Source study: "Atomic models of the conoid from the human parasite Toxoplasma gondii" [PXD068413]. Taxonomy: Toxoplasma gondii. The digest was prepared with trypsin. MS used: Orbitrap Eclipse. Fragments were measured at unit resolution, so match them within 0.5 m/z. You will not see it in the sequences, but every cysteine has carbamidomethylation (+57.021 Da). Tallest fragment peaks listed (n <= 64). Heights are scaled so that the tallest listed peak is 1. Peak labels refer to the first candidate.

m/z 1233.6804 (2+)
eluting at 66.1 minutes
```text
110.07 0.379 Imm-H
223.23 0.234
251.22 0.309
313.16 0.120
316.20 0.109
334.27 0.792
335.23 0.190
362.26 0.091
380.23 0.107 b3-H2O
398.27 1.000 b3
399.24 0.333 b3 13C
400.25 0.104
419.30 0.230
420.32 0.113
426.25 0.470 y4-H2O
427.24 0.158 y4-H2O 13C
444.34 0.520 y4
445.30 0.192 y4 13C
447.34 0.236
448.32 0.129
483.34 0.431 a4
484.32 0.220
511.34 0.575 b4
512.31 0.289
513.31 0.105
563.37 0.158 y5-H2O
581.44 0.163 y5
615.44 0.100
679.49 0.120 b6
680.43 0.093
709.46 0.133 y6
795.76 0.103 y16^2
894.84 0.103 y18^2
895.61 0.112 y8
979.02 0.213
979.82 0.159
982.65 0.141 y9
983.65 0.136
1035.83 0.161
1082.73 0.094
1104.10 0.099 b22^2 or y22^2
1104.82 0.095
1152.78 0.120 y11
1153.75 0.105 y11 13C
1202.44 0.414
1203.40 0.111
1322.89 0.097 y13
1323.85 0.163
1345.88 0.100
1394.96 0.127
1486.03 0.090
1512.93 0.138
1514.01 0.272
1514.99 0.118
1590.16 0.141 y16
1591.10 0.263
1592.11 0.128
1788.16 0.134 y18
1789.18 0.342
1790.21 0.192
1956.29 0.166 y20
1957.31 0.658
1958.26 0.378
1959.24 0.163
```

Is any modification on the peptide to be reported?
Yes, specifically oxidation on M2.

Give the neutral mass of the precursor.
Take the m/z, subtract 1.00728, multiply what remains by 2, and you get 2465.346 Da.

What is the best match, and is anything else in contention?
LM[Oxidation]HLPAPTPVAGLAVSSVQHPSLK
Confidence: high, 99%
Not ruled out: none in contention

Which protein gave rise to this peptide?
Alveolin domain containing intermediate filament IMC14 (ALV9, A0A125YGR4), residues 333 to 356.

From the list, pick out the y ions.
y4, y5, y6, y8, y9, y11, y13, y16, y18 and y20.